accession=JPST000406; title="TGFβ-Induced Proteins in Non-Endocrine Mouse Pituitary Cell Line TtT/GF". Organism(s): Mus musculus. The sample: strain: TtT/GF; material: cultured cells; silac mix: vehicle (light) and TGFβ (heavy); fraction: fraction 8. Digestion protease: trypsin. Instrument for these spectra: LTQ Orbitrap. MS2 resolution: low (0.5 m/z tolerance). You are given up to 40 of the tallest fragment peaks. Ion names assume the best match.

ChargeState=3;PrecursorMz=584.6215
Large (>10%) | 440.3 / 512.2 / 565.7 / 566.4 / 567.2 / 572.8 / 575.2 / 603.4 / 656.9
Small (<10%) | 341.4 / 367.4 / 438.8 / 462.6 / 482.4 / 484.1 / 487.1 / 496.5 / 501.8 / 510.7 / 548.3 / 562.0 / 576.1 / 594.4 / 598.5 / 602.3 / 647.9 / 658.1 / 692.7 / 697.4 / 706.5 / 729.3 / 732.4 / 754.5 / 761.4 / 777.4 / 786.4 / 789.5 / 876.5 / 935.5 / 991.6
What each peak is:
* 341.4 = y2
* 440.3 = y3
* 603.4 = y4
* 732.4 = y5
* 789.5 = y6
* 991.6 = y8
* 496.5 = y8^2
* 594.4 = y10^2
* 761.4 = b7
* 482.4 = b9^2
* 510.7 = b10^2
* 575.2 = b11^2
* 656.9 = b12^2
* 706.5 = b13^2
* 786.4 = b14^2
* 548.3 = b5-NH3
* 501.8 = b10-H2O^2
* 566.4 = b11-H2O^2
* 647.9 = b12-H2O^2
* 697.4 = b13-H2O^2
* 777.4 = b14-H2O^2
* 438.8 = y7^2 or b8^2
Potential peptides:
  LHQVSPVDSGEYVC(+57.02)R(+6.02) (prob. 0.99)
PTMs: carbamidomethylation on C14 and a heavy SILAC label on R15; Intensity explained: 73%; Source protein: Basement membrane-specific heparan sulfate proteoglycan core protein (Hspg2, E9PZ16); Location: 2394-2408; Observed mass: 1750.843 Da; Residues the ladder does not order: L1-S5, P6-V7, D8-S9